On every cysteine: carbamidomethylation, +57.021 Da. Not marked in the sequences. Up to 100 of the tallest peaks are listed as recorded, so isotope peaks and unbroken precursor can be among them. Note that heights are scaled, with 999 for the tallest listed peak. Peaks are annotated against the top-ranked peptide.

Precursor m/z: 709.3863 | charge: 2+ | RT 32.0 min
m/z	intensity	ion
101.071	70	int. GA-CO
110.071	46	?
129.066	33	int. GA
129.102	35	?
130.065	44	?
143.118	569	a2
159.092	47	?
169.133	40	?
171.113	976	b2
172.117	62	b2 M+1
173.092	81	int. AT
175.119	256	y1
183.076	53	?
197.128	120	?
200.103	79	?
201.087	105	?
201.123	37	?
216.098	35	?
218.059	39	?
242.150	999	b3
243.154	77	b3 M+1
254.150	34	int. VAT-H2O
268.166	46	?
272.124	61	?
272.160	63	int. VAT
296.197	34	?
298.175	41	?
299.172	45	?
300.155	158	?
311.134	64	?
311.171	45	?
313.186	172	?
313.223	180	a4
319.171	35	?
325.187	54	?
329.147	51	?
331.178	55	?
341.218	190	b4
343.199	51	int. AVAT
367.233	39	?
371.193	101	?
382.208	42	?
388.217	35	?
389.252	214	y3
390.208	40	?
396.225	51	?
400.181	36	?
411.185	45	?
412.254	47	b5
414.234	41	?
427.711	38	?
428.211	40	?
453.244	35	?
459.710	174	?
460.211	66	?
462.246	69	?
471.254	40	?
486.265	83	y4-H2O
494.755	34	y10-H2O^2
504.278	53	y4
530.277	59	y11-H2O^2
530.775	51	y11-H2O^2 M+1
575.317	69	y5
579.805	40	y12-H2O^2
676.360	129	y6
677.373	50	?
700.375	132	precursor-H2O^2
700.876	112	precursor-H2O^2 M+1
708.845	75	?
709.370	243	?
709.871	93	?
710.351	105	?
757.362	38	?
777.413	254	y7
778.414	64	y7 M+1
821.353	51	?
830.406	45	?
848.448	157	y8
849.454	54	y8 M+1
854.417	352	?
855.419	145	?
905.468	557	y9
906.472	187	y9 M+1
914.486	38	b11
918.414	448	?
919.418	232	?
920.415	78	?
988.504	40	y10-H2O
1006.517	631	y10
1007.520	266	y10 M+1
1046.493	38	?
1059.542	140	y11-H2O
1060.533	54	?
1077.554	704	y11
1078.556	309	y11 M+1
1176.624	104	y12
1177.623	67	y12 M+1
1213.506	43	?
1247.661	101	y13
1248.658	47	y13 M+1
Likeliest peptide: AVAVATGATTADTLR, confident, 99%
Modifications: none
Elemental formula: C59H104N18O22
Precursor error: +0.6 ppm
Share of listed intensity explained: 65%
Cleavages seen: 12 of 14
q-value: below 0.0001
Protein match: Uncharacterized protein (FRAAL2902, Q0RLQ8)
Location: 194-208
Organism: Frankia alni
Another precursor seems to contribute: VAEAQPPM[Oxidation]DWTR [z=2] - 300.155 (b3), 371.193 (b4), 462.246 (y3), 918.414 (y7)

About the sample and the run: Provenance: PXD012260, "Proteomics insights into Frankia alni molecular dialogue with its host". Sampled organism(s): Frankia alni ACN14a. Sample conditions: strain: ACN14a. The proteins were cleaved with trypsin. The mass spectrometer used for acquisition was Q Exactive.